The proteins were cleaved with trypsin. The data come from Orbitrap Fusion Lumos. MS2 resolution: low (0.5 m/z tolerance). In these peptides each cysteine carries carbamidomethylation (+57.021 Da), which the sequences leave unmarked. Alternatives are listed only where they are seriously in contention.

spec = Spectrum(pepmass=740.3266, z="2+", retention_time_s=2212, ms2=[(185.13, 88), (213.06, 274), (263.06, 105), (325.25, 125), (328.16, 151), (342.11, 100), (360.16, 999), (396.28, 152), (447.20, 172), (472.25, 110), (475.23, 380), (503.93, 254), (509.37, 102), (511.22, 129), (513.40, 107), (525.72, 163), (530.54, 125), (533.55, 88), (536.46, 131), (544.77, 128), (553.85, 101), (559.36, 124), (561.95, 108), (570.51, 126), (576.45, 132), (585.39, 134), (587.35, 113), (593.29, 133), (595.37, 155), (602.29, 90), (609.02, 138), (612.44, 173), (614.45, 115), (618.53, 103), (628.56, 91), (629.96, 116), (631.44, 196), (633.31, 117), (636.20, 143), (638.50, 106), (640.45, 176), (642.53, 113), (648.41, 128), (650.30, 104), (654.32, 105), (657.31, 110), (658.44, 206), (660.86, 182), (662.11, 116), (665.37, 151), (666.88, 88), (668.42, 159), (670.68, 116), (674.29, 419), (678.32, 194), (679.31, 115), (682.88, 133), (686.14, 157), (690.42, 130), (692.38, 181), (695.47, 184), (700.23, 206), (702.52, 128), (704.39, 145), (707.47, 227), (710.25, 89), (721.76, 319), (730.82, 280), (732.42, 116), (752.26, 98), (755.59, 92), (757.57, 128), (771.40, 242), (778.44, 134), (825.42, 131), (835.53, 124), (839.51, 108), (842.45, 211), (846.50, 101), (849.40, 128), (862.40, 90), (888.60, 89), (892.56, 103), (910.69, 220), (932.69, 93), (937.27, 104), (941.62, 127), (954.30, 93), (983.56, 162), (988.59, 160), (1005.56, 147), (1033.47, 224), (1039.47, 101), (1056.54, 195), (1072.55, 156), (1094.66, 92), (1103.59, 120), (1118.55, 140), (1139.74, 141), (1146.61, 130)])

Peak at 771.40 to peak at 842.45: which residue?
The match is alanine (A): gap 71.05, residue mass 71.04.

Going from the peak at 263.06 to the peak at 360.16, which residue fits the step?
The match is proline (P): gap 97.10, residue mass 97.05.

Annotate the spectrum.
263.06 (y2 +DE), 360.16 (y3 +P), 475.23 (y4 +D), 1033.47 (y9), 447.20 (b3 +WLM[+15.9949]), 658.44 (b5 +PN), 771.40 (b6 +L), 842.45 (b7 +A), 1005.56 (b8 +Y), 342.11 (y3-H2O), 825.42 (b7-NH3)

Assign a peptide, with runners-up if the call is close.
WLM[+15.9949]PNLAYDPDE
Confidence: 95%

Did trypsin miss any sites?
There are none.